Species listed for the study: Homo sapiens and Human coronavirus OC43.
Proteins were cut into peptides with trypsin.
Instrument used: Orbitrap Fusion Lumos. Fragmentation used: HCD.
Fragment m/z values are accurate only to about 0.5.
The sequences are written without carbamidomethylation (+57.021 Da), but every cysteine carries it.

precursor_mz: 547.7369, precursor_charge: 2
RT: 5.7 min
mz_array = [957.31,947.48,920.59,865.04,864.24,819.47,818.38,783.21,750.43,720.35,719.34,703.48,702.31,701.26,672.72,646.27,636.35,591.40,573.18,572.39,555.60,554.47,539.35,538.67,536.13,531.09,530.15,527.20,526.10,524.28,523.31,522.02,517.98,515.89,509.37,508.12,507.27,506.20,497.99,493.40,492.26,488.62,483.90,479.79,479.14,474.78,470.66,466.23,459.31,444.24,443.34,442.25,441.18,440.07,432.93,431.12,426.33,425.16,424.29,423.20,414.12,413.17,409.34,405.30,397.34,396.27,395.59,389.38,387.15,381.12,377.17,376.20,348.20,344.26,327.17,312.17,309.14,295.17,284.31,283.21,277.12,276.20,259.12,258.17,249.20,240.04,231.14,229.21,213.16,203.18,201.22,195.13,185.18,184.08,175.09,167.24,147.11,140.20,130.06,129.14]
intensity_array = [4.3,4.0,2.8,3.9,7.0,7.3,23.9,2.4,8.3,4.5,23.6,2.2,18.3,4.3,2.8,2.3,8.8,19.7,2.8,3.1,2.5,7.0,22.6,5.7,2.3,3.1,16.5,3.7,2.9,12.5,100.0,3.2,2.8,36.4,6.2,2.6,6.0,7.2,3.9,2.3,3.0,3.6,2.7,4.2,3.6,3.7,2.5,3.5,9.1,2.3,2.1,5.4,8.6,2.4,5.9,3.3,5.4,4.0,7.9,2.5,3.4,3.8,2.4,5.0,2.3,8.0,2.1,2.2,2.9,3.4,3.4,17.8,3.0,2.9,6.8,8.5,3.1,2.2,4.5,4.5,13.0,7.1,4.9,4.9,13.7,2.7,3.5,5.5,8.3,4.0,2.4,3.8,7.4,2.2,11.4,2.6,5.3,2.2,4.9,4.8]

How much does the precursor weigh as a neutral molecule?
That works out to 1093.459 Da: (m/z − 1.00728) × 2.

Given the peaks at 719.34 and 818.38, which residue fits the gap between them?
Measured gap 99.04 versus residue mass 99.07: a match to valine (V).

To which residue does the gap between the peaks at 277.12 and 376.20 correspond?
The gap comes to 99.08. The residue that fits is valine (V), residue mass 99.07.

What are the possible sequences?
M[Oxidation]EVQGEEEK
Estimated probability: 0.99
Next best: nothing close

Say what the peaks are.
147.11: y1
276.20: y2
405.30: y3
591.40: y5
719.34: y6
818.38: y7
947.48: y8
277.12: b2
376.20: b3
129.14: y1-H2O
258.17: y2-H2O
702.31: y6-NH3
249.20: a2
348.20: a3
377.17: b3 isotope
703.48: y6-NH3 isotope
720.35: y6 isotope

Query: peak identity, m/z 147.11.
m/z 147.11: y1, the last residue (K), charge 1+.

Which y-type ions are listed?
y1, y2, y3, y5, y6, y7 and y8.

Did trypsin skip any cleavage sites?
None were missed.